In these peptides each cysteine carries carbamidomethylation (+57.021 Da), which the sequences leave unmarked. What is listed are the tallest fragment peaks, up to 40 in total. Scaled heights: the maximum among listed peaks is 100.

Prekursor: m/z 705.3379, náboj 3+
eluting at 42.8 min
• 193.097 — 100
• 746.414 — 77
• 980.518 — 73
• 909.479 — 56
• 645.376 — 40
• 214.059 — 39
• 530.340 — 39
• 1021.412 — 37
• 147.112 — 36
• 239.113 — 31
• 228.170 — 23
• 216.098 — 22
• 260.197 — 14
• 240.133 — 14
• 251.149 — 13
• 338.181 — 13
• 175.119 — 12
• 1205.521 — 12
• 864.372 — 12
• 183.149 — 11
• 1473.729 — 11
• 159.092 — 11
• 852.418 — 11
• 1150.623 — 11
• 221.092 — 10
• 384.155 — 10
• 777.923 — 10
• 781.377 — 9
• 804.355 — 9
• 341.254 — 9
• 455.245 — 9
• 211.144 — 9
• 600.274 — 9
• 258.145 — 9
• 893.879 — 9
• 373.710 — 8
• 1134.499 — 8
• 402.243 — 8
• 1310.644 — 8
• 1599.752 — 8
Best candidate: GYYEKYCGIAYTDQVRK
Assignment confidence: confident, 99%
Formula: C95H140N24O29S; Bonds covered: 12 of 16; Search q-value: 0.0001; Species: Dreissena polymorpha; Observed mass: 2112.992 Da; Residues whose order the peaks leave open: G1-Y2, E4-K5, Q14-R16
Labelled peaks:
• 193.097 — 100 [a(2)]
• 746.414 — 77 [y(6)]
• 980.518 — 73 [y(8)]
• 909.479 — 56 [y(7)]
• 645.376 — 40 [y(5)]
• 214.059 — 39 [n/a]
• 530.340 — 39 [y(4)]
• 1021.412 — 37 [b(8)]
• 147.112 — 36 [y(1)]
• 239.113 — 31 [n/a]
• 228.170 — 23 [n/a]
• 216.098 — 22 [n/a]
• 260.197 — 14 [n/a]
• 240.133 — 14 [int. EK-18]
• 251.149 — 13 [n/a]
• 338.181 — 13 [n/a]
• 175.119 — 12 [n/a]
• 1205.521 — 12 [b(10)]
• 864.372 — 12 [n/a]
• 183.149 — 11 [n/a]
• 1473.729 — 11 [y(12)]
• 159.092 — 11 [n/a]
• 852.418 — 11 [n/a]
• 1150.623 — 11 [y(10)]
• 221.092 — 10 [b(2)]
• 384.155 — 10 [b(3)]
• 777.923 — 10 [n/a]
• 781.377 — 9 [n/a]
• 804.355 — 9 [b(6)]
• 341.254 — 9 [n/a]
• 455.245 — 9 [y(7)^2]
• 211.144 — 9 [n/a]
• 600.274 — 9 [n/a]
• 258.145 — 9 [int. EK]
• 893.879 — 9 [n/a]
• 373.710 — 8 [y(6)^2]
• 1134.499 — 8 [b(9)]
• 402.243 — 8 [n/a]
• 1310.644 — 8 [y(11)]
• 1599.752 — 8 [n/a]

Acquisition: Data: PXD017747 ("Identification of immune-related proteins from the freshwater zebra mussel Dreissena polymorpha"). The biological material was derived from Dreissena polymorpha. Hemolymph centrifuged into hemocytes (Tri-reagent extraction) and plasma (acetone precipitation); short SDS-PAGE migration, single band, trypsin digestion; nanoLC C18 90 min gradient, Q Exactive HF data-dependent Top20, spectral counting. Digestion enzyme: trypsin. Instrument | Q Exactive HF.